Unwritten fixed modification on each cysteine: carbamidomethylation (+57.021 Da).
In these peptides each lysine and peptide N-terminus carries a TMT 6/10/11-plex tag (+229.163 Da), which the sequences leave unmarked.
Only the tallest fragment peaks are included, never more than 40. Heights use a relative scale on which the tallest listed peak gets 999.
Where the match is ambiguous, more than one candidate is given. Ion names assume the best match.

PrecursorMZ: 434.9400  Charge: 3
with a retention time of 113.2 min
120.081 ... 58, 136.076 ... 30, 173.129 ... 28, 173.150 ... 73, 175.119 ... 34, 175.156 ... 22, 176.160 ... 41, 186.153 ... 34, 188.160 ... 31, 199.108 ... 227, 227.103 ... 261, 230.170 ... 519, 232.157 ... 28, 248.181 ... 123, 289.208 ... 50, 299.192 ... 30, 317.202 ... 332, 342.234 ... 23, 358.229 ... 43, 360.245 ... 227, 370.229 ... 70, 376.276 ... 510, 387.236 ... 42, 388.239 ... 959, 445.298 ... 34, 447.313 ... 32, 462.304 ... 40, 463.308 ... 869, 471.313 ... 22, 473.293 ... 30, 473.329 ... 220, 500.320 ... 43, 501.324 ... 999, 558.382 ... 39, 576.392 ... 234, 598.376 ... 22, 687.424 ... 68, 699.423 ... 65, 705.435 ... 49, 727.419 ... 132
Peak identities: 376.276: y1; 463.308: y2; 232.157: y2²⁺; 576.392: y3; 705.435: y4; 317.202: b1; 388.239: b2; 501.324: b3; 598.376: b4; 727.419: b5; 445.298: y2-H2O; 558.382: y3-H2O; 687.424: y4-H2O; 370.229: b2-H2O; 289.208: a1; 360.245: a2; 473.329: a3; 699.423: a5; 199.108: PE-CO internal; 227.103: PE internal; 230.170: cleaved tag
What it could be:
- SALPELSK	very high, 99%
Modified residues: only the fixed ones | Share of listed intensity explained: 88% | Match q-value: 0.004 | Neutral mass: 1301.798 Da | Order not fixed by the main ion series: none

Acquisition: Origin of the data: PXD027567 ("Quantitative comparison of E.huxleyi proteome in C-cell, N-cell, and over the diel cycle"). Material from Emiliania huxleyi was analysed. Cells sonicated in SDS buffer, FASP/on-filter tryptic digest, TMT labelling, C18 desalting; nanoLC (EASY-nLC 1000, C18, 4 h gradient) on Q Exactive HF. The proteins underwent trypsin digestion. The mass spectrometer used was Q Exactive HF, with HCD as the fragmentation method.